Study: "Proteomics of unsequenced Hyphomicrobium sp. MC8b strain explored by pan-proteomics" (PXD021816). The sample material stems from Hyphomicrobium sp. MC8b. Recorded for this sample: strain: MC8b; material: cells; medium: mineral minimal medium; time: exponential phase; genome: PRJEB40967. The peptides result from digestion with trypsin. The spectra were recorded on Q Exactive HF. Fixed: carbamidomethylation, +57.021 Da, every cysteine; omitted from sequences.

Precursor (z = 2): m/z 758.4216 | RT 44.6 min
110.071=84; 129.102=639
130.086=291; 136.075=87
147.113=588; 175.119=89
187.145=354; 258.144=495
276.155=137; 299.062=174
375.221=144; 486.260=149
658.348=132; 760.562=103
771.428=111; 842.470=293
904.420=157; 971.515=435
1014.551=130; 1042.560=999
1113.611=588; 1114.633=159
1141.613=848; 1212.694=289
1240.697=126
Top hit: TLTRADLAEAVVEK
Certainty: 0.99
Also possible: -
Theoretical neutral mass: 1514.8304 Da; Precursor error: -1.2 ppm; Backbone bonds with an ion: 8 of 13; From protein: Integration host factor subunit alpha (ihfA, A0A1I7NE67); Position in protein: 5-18
Peak assignments:
mz,ion
129.102,y(1)-H2O
130.086,y(1)-NH3
147.113,y(1)
187.145,a(2)
258.144,y(2)-H2O
276.155,y(2)
375.221,y(3)
486.260,b(9)^2+
658.348,b(6)
771.428,b(7)
842.470,b(8)
971.515,b(9)
1014.551,a(10)
1042.560,b(10)
1141.613,b(11)
1212.694,a(12)
1240.697,b(12)